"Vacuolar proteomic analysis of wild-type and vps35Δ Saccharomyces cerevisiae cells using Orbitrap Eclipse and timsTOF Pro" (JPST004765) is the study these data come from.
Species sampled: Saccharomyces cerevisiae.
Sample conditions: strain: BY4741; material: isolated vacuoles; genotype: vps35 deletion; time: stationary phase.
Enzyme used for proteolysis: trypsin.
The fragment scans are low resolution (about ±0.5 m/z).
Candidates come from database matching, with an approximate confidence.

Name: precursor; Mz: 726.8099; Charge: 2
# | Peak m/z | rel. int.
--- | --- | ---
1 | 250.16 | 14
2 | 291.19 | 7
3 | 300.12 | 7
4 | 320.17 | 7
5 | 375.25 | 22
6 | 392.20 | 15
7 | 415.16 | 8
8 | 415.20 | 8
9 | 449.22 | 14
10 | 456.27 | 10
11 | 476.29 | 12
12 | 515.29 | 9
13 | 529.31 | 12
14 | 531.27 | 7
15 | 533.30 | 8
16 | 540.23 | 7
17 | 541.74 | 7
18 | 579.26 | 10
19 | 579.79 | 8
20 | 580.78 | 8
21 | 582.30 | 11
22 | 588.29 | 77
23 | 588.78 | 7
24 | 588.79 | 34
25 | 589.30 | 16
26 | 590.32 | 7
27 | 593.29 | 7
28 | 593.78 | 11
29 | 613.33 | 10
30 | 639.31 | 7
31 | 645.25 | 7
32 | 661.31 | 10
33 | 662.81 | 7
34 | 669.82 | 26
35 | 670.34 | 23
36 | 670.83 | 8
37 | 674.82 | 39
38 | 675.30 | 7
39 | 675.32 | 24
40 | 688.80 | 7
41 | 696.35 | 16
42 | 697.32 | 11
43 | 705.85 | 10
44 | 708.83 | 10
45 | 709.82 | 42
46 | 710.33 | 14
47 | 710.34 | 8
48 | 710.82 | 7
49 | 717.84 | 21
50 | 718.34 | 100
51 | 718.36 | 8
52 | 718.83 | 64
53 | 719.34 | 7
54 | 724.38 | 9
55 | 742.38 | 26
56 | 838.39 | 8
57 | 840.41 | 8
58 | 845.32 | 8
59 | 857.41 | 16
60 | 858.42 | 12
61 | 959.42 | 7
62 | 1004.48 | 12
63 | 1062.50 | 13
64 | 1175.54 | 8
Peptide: NYNGFDEHTEAR
Assignment confidence: 0.99
Modified residues: none | Theoretical neutral mass: 1451.6066 Da | Error: -0.9 ppm | Backbone bonds with an ion: 9 of 11 | Species: Saccharomyces cerevisiae | Order taken from the database: E10-R12
Matched peaks: 588.29 [y10++]; 742.38 [y6]; 669.82 [y11++]; 375.25 [y3]; 717.84 [precursor-H2O++]; 857.41 [y7]; 392.20 [b3]; 449.22 [b4]; 250.16 [a2]; 476.29 [y4]; 1004.48 [y8]; 613.33 [y5]; 579.26 [b5-NH3]; 724.38 [y6-H2O]; 840.41 [b7 or y7-NH3]; 1175.54 [y10]; 959.42 [b8-H2O]